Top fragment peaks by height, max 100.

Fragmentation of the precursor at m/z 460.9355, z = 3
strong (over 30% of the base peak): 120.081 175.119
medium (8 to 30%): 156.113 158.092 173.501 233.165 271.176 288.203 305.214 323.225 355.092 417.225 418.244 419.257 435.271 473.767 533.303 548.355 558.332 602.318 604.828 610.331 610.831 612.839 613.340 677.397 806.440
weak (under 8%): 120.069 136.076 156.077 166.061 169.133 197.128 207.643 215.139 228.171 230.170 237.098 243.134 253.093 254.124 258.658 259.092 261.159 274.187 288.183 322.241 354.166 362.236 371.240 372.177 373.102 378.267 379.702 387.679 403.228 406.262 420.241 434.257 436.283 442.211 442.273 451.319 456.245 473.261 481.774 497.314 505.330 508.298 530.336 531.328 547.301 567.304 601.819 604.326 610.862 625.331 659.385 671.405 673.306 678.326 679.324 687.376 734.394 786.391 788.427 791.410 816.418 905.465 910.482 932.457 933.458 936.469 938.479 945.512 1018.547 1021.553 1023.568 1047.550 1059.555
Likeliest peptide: [TMTpro]-NREELFLR, 0.99
Monoisotopic mass: 1379.7846 Da
Mass error: +0.1 ppm
Intensity explained: 52%
Protein match: Phospholipid-transporting ATPase (Atp11c, D3ZFC5)
Position in protein: 457-464
Taxon: Rattus norvegicus
Order taken from the database: none
Fragment ions: 120.081 F immonium | 158.092 y1-NH3 | 175.119 y1 | 215.139 int(EL-CO) | 233.165 int(LF-CO) | 243.134 int(EL) | 259.092 int(EE) | 261.159 int(LF) | 271.176 y2-NH3 | 288.183 b2^2 | 288.203 y2 | 305.214 tag ion | 354.166 int(EEL-H2O) | 372.177 int(EEL) | 417.225 b4^2 | 418.244 y3-NH3 | 419.257 b1 | 435.271 y3 | 473.261 y7-NH3^2 | 473.767 b5^2 | 481.774 y7^2 | 531.328 y4-NH3 | 547.301 b6^2 | 548.355 y4 | 558.332 b2-NH3 | 659.385 y5-H2O | 677.397 y5 | 687.376 b3-NH3 | 788.427 y6-H2O | 806.440 y6 | 816.418 b4-NH3 | 945.512 y7-NH3

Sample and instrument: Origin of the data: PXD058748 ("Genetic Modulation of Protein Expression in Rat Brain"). The sample was sourced from Rattus norvegicus. Conditions of this sample: material: whole brain. For digestion, trypsin was used. MS instrument: Orbitrap Fusion | fragmentation: HCD.